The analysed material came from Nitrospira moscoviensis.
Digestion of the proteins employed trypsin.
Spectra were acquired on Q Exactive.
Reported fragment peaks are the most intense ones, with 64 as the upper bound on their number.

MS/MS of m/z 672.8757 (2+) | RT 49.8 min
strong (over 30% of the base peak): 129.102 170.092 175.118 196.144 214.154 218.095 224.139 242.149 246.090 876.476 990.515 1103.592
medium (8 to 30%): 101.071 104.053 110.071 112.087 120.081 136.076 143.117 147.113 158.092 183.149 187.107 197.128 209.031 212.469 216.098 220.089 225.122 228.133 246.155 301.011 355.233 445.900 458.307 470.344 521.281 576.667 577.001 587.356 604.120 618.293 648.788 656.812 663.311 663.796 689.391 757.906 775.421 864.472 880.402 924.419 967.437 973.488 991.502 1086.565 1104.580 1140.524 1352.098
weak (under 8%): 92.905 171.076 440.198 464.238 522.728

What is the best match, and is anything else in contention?
QLINTSTEVLAR
Assignment confidence: high, 99%

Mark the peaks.
a1	101.071
R-17 immonium	112.087
y1-17	158.092
y1	175.118
a2	214.154
NT internal	216.098
b2-18	224.139
b2-17	225.122
IN internal	228.133
b2	242.149
y2	246.155
b3	355.233
y4	458.307
y5	587.356
y7	775.421
y8	876.476
y9-17	973.488
y9	990.515
y10-17	1086.565
y10	1103.592

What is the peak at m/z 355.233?
The peak at m/z 355.233 is the ion b3, which here means the first 3 residues (QLI), charge 1+.